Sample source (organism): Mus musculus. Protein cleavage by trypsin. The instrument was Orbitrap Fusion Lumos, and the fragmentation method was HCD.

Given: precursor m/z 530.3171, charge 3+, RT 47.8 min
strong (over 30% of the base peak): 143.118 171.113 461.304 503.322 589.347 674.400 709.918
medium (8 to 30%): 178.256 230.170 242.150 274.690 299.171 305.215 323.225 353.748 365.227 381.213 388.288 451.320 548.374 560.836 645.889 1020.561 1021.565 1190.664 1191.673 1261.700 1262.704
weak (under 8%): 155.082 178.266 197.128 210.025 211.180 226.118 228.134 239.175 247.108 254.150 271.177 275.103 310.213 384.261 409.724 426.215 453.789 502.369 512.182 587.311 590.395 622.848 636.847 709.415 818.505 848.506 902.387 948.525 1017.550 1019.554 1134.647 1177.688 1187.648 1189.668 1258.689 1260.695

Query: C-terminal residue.
K (lysine).

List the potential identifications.
GIAGLGDVAEVRK[TMTpro]
Match probability: 0.99
Runners-up: -

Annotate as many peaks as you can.
143.118 a2 | 589.347 y8^2 | 709.918 y11^2 | 674.400 y10^2 | 503.322 y6^2 | 171.113 b2 | 451.320 y1 | 645.889 y9^2 | 353.748 y3^2 | 299.171 b4 | 560.836 y7^2 | 305.215 intact tag | 242.150 b3 | 271.177 a4 | 453.789 y5^2 | 590.395 y2-NH3 | 818.505 y4-NH3 | 228.134 int. GLG | 1177.688 y8

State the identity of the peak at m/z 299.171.
What appears at m/z 299.171 is b4, namely the first 4 residues (GIAG), charge 1+.

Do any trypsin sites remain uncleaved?
No cut occurred after R12, so the count is 1.

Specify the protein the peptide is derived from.
Glycogen phosphorylase, brain form (Pygb, Q8CI94), residues 18 to 30.

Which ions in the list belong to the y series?
y1, y3, y5, y6, y7, y8, y9, y10 and y11.